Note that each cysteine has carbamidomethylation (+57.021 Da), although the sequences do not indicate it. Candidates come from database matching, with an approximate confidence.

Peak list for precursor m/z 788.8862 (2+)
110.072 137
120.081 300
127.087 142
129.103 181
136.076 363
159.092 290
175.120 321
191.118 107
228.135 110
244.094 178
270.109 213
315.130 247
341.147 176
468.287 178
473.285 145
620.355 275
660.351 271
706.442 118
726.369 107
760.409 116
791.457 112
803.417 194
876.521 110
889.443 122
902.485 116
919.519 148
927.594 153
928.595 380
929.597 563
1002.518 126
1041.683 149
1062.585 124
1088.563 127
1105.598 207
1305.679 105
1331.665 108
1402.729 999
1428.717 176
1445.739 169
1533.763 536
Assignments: y1 = 175.120; y4 = 473.285; y5 = 620.355; y6 = 791.457; y7 = 919.519; y8 = 1105.598; y12 = 1445.739; y7-NH3 = 902.485; y8-NH3 = 1088.563; y11-NH3 = 1331.665; y12-NH3 = 1428.717; internal GDA = 244.094; internal PGD = 270.109; internal PGDA = 341.147; immonium F = 120.081; immonium W = 159.092
Peptide candidates:
1. MPGDAWQK[Carbamyl]FANLR 90%
Mods: carbamylation on K8
Theoretical neutral mass: 1575.7616 Da
Share of listed intensity explained: 35%
Bonds covered: 7 of 12
Neutral mass: 1575.758 Da

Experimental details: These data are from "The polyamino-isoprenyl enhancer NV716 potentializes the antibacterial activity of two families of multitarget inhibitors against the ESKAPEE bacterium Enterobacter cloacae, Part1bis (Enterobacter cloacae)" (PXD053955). In terms of species, the sample is from Enterobacter cloacae. Cells treated overnight with probe plus NV716 were bead-lysed, clicked to desthiobiotin-PEG3-azide and enriched on streptavidin. Proteins ran briefly into a NuPAGE gel and were trypsin digested. LC-MS/MS ran on a Q Exactive Plus with HCD, label-free quantification. Conditions of this sample: strain: ATCC 23355; material: cell lysate; extract: streptavidin enrichment of click-labelled proteins. Proteins were digested with trypsin. Acquisition instrument: Q Exactive Plus. Fragments with a clear isotope pattern were recalculated as singly charged ions.